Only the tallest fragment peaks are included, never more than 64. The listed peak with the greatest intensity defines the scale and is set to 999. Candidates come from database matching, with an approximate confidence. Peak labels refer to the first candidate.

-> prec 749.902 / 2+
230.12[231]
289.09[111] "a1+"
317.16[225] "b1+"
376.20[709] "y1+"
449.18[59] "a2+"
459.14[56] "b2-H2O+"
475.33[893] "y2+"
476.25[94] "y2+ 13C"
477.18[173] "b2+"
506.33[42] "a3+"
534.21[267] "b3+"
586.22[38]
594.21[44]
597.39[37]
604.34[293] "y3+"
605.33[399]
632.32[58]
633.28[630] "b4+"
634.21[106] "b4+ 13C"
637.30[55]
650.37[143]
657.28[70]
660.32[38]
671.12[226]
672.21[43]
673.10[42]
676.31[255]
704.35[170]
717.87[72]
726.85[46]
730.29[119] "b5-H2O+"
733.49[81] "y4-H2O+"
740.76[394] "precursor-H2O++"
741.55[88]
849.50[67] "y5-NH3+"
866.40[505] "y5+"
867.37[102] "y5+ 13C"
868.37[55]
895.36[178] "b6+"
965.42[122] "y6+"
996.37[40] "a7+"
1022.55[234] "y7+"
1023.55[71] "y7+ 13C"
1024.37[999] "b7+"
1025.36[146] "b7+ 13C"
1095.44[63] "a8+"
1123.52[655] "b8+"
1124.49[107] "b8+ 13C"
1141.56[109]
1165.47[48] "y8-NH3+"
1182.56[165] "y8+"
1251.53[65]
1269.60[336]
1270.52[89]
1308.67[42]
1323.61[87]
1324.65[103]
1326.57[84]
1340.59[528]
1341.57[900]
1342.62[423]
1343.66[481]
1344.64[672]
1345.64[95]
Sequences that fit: {"[TMT6plex]-SC[Carbamidomethyl]GVDFEVK[TMT6plex]": 0.99}
Mods: a TMT 6/10/11-plex tag on the N-terminus, carbamidomethylation on C2 and a TMT 6/10/11-plex tag on K9 | Formula: C60[13C]8H109N13[15N]2O20S | Backbone bonds with an ion: 7 of 8

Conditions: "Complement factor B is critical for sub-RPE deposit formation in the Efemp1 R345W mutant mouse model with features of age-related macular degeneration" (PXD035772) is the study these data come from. Organism of origin: Mus musculus. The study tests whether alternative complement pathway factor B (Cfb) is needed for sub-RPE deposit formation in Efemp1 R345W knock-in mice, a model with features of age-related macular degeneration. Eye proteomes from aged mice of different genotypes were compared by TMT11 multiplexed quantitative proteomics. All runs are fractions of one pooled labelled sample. Proteolysis was carried out with trypsin. Acquisition: CID on Orbitrap Fusion Lumos. The fragment scans are low resolution (about ±0.5 m/z).